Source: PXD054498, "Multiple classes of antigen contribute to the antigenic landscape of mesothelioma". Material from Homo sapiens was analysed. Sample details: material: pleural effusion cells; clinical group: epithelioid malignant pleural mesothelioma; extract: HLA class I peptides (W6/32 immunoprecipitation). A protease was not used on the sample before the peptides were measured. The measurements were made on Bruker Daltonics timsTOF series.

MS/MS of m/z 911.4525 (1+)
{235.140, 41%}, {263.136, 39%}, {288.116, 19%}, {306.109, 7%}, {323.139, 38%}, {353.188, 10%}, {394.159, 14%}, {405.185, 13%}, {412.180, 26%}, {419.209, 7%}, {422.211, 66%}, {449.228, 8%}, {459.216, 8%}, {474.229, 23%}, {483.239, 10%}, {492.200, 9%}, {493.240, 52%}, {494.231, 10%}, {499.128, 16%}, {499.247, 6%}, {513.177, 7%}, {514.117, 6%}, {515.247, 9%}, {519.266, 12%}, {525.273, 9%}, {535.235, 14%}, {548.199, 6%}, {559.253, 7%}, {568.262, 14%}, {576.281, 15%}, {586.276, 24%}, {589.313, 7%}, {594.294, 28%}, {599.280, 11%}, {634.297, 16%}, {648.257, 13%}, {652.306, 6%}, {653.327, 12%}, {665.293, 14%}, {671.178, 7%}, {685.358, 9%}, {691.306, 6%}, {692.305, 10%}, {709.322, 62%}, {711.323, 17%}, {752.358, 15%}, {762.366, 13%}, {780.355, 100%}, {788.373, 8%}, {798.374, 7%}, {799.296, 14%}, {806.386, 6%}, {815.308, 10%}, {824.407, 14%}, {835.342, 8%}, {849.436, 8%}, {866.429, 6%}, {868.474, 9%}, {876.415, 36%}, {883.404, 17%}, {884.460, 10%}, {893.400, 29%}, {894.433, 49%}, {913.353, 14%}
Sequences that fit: {"GHQVATDAL": "near certain"}
Elemental formula: C38H62N12O14 | Calculated mass: 910.4508 Da | Matched intensity: 42% | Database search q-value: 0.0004 | From protein: RNA-splicing ligase RtcB homolog (RTCB, Q9Y3I0) | Protein positions: 266-274 | Taxon: Homo sapiens
Ion assignments: int(ATD) 288.116, b(3) 323.139, b(4)-17 405.185, y(4) 419.209, b(4) 422.211, b(5) 493.240, b(6)-18 576.281, y(6) 589.313, b(6) 594.294, b(7)-18 691.306, b(7) 709.322, a(8) 752.358, b(8) 780.355, prec-17 894.433